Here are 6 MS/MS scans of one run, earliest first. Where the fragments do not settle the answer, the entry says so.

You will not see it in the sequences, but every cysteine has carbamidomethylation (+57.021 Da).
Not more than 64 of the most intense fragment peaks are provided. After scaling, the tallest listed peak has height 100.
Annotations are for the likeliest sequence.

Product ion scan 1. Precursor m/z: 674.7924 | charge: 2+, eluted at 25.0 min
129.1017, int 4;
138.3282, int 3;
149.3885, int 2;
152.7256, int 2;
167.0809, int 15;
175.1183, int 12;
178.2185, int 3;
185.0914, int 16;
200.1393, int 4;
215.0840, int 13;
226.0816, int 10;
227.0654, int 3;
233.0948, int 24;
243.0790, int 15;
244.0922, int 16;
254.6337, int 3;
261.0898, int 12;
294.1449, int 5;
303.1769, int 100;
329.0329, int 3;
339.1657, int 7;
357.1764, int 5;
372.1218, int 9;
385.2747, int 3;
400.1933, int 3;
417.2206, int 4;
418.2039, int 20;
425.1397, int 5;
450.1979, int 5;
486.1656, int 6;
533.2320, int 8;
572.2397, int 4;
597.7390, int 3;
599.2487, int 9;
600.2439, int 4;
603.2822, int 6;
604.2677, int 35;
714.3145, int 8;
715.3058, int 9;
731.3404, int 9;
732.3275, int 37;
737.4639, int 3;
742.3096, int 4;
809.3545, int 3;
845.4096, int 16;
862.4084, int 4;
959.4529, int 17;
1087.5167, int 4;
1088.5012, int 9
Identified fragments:
175.1183	y_1+ +R
303.1769	y_2+ +Q
418.2039	y_3+ +N(deam)
533.2320	y_4+ +D
604.2677	y_5+ +A
732.3275	y_6+ +Q
845.4096	y_7+ +L
959.4529	y_8+ +N
1088.5012	y_9+ +E
261.0898	b_2+ +EM
400.1933	y_3-H2O+
714.3145	y_6-H2O+
715.3058	y_6-NH3+
243.0790	b_2-H2O+
372.1218	b_3-H2O+
486.1656	b_4-H2O+
599.2487	b_5-H2O+
233.0948	a_2+
226.0816	int(EN-H2O)
244.0922	int(EN)
339.1657	int(ENL-H2O)
357.1764	int(ENL)
Rank 1: EMENLQADN(deam)QR - 0.98
Calculated mass: 1347.5725 Da
Precursor mass error: -1.7 ppm
From protein: ATP synthase subunit b (atpF, A5FL32)
Protein's organism: Flavobacterium johnsoniae
Observed mass: 1347.570 Da

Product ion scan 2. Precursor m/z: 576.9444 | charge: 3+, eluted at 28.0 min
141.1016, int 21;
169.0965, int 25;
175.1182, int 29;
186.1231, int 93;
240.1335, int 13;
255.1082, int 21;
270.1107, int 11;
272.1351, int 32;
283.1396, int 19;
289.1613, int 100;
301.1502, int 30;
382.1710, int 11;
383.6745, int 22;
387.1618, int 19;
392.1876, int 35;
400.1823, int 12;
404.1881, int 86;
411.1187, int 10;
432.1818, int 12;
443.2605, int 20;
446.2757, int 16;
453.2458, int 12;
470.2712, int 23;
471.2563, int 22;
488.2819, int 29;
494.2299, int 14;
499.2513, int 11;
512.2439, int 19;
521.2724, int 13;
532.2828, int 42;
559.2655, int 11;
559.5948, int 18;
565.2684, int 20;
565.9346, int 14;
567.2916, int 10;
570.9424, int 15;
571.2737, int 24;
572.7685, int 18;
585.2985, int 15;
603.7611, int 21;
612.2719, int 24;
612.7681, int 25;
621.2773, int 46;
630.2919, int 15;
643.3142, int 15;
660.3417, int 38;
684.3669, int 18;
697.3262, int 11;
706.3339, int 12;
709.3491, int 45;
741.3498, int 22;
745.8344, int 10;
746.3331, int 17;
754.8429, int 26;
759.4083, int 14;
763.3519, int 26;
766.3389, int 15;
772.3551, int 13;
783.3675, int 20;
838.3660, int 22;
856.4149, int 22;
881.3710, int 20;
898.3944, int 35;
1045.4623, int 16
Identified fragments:
175.1182	y_1+ +R
289.1613	y_2+ +N
404.1881	y_3+ +D
532.2828	y_4+ +K
660.3417	y_5+ +Q
759.4083	y_6+ +V
898.3944	y_7+ +D(al)
1045.4623	y_8+ +F
572.7685	y_9++ +V
772.3551	y_13++
186.1231	b_2+ +GK
301.1502	b_3+ +D
471.2563	b_5+ +GI
585.2985	b_6+ +N
684.3669	b_7+ +V
272.1351	y_2-NH3+
387.1618	y_3-NH3+
643.3142	y_5-NH3+
881.3710	y_7-NH3+
621.2773	y_10-NH3++
706.3339	y_12-NH3++
763.3519	y_13-H2O++
169.0965	b_2-NH3+
283.1396	b_3-H2O+
453.2458	b_5-H2O+
567.2916	b_6-H2O+
443.2605	a_5+
570.9424	p-H2O+++
571.2737	p-NH3+++
400.1823	int(DGIN)
Rank 1: GKDGINVFDVQKDNR, carrying an aluminium ion in place of three protons (+23.958 Da) at an undetermined site - 0.90
From protein: Porin (Fjoh_1779, A5FJ03)
Protein's organism: Flavobacterium johnsoniae
Observed mass: 1727.811 Da

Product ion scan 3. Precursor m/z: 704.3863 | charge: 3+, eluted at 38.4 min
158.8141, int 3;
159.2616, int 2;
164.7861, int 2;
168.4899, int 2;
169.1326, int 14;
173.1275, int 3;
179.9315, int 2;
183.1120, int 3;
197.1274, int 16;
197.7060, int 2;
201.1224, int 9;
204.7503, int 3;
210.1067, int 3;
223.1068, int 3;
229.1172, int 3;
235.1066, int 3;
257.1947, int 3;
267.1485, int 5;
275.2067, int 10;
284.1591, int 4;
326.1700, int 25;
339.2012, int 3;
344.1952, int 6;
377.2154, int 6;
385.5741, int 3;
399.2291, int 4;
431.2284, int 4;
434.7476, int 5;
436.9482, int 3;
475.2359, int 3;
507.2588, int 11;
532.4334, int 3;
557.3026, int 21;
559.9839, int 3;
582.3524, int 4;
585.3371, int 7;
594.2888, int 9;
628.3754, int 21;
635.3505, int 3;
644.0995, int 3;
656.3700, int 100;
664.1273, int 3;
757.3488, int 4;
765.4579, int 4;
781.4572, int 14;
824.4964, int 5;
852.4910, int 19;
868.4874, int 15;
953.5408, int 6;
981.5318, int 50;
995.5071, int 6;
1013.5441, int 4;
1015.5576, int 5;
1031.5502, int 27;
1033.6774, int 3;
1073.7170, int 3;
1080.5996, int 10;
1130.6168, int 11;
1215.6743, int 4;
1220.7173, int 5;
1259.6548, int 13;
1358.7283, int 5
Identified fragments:
275.2067	y_2+ +KK
781.4572	y_6+
868.4874	y_7+ +S
434.7476	y_7++
1031.5502	y_8+ +Y
1130.6168	y_9+ +V
1259.6548	y_10+ +E
1358.7283	y_11+ +V
399.2291	b_3+ +RLE
557.3026	b_5+ +SA
656.3700	b_6+ +V
377.2154	b_7++ +P
852.4910	b_8+ +V
981.5318	b_9+ +E
1080.5996	b_10+ +V
257.1947	y_2-H2O+
1013.5441	y_8-H2O+
628.3754	a_6+
824.4964	a_8+
953.5408	a_9+
169.1326	int(VP-CO)
197.1274	int(VP)
201.1224	int(VE-CO)
229.1172	int(VE)
326.1700	int(PVE)
507.2588	int(P(ox)VFF)
635.3505	int(P(ox)VFFK)
Rank 1: RLESAVPVEVYSP(ox)VFFKK - 0.25; alternatively other - 0.75
Observed mass: 2110.137 Da

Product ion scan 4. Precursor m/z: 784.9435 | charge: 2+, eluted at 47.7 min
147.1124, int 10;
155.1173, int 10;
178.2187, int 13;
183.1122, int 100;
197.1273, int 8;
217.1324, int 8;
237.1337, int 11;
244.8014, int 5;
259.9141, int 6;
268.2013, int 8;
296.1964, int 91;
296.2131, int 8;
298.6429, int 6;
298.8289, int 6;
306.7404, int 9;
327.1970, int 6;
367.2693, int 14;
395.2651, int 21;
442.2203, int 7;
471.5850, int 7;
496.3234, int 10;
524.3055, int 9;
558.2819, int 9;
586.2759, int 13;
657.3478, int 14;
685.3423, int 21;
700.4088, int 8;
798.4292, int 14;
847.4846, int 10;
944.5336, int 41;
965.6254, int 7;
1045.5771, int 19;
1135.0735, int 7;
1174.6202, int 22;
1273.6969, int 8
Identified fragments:
147.1124	y_1+ +K
496.3234	y_4+ +HVI
700.4088	y_6+ +GF
847.4846	y_7+ +F
944.5336	y_8+ +P
1045.5771	y_9+ +T
1174.6202	y_10+ +E
1273.6969	y_11+ +V
183.1122	b_2+ +(+26)-VG
296.1964	b_3+ +L
395.2651	b_4+ +V
524.3055	b_5+ +E
155.1173	a_2+
268.2013	a_3+
367.2693	a_4+
237.1337	int(HV)
586.2759	int(PFGFH)
685.3423	int(PFGFHV)
Rank 1: (+26)-VGLVETPFGFHVIK - 0.90
Calculated mass: 1567.8762 Da
Precursor mass error: -2.4 ppm
From protein: Periplasmic chaperone PpiD (Fjoh_1415, A5FK18)
Protein's organism: Flavobacterium johnsoniae
Observed mass: 1567.872 Da

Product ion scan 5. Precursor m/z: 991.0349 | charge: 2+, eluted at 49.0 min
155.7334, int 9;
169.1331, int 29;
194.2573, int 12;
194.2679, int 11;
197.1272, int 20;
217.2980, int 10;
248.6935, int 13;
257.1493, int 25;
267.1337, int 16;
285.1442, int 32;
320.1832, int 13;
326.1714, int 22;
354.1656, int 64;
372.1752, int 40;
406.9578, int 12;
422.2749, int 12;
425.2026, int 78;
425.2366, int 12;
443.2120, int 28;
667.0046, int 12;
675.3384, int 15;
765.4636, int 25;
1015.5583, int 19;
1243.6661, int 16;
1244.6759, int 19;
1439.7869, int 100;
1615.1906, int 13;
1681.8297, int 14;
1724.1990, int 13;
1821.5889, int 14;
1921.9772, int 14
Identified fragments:
422.2749	y_3+ +FKK
765.4636	y_6+ +PVF
1015.5583	y_8+ +YS
1243.6661	y_10+ +EV
1439.7869	y_12+ +PV
285.1442	b_2+ +(ac)-LE
372.1752	b_3+ +S
443.2120	b_4+ +A
267.1337	b_2-H2O+
354.1656	b_3-H2O+
425.2026	b_4-H2O+
257.1493	a_2+
169.1331	int(VP-CO)
197.1272	int(VP)
326.1714	int(PVE)
425.2366	int(VPVE)
1244.6759	y_10+ 13C
Rank 1: (ac)-LESAVPVEVYSPVFFKK - 0.90
Calculated mass: 1980.0608 Da
Precursor mass error: -2.8 ppm
From protein: TonB-dependent receptor, plug (Fjoh_0928, A5FLE9)
Protein's organism: Flavobacterium johnsoniae
Observed mass: 1980.055 Da

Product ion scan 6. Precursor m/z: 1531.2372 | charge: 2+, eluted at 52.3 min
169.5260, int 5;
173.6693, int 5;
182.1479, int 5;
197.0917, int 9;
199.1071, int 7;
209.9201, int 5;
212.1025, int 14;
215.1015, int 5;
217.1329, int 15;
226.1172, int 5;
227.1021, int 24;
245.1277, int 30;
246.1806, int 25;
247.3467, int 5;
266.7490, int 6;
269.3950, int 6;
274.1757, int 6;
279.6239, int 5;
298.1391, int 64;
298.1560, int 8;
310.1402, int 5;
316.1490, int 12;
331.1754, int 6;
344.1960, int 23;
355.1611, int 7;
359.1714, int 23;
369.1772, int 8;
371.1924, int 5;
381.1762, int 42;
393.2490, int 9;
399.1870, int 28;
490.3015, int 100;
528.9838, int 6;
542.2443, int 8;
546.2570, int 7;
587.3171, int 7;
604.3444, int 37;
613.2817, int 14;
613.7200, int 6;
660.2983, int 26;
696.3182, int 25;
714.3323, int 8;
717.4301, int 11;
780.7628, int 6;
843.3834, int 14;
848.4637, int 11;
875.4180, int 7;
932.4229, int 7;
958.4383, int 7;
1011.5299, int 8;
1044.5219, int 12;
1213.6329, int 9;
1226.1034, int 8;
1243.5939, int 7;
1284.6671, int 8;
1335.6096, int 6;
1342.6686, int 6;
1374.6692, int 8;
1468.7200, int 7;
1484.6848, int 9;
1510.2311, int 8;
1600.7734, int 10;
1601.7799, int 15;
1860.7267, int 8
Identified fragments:
246.1806	y_2+ +VK
393.2490	y_3+ +F
490.3015	y_4+ +P
604.3444	y_5+ +N
717.4301	y_6+ +I
848.4637	y_7+ +M
1011.5299	y_8+ +Y
1213.6329	y_10+ +TT
1284.6671	y_11+ +A
1600.7734	y_13+ +NW(ox)
215.1015	b_2+ +(+26)-TS
316.1490	b_3+ +T
542.2443	b_5+ +PE
613.2817	b_6+ +A
714.3323	b_7+ +T
587.3171	y_5-NH3+
1468.7200	y_12-H2O+
197.0917	b_2-H2O+
298.1391	b_3-H2O+
696.3182	b_7-H2O+
843.3834	b_8-H2O+
199.1071	int(TP)
212.1025	int(NP)
217.1329	int(PF-CO)
227.1021	int(PE)
245.1277	int(PF)
344.1960	int(PFV)
359.1714	int(FNP)
399.1870	int(TPEA)
546.2570	int(PEATF)
660.2983	int(PEATFN)
1601.7799	y_13+ 13C
Rank 1: (+26)-TSTPEATFNPNFKNW(ox)ATTYMINPFVK - 0.40; alternatively other - 0.60
Observed mass: 3060.460 Da

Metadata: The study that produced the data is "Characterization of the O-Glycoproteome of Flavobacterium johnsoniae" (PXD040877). The specimen is from Flavobacterium johnsoniae UW101. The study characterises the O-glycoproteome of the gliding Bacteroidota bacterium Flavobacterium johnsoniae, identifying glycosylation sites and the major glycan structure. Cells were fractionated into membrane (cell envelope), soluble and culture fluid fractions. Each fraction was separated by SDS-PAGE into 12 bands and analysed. The digesting enzyme was trypsin. Acquisition was done on Orbitrap Fusion Lumos.